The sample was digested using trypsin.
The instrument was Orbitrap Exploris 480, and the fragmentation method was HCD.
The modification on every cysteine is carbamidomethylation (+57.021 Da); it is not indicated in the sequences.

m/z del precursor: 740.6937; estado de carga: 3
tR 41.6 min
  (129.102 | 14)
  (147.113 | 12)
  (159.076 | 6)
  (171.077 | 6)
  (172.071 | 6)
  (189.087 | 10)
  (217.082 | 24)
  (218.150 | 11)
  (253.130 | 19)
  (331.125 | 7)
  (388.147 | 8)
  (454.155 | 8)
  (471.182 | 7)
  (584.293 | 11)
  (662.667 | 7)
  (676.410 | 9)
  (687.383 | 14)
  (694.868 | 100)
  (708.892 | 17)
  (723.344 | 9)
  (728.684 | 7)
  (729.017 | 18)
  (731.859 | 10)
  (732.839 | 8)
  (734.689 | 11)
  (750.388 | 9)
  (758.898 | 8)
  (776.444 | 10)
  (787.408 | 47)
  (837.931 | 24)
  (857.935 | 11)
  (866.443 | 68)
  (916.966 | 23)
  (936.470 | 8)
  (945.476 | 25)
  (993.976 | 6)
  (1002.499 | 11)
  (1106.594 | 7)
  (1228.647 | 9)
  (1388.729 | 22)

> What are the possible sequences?
TDNGTGTGQPNAGSTRPYNIAK (confidence 0.99)

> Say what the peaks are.
mz,ion
129.102,y1-H2O
147.113,y1
159.076,int GT
172.071,int NG
189.087,a2
217.082,b2
218.150,y2
331.125,b3
388.147,b4
471.182,b5-H2O
694.868,y13++
734.689,prec-H2O+++
750.388,y14-NH3++
758.898,y14++
787.408,y15++
837.931,y16++
857.935,y17-NH3++
866.443,y17++
916.966,y18++
936.470,y19-H2O++
945.476,y19++
1002.499,y20++
1106.594,y10
1388.729,y13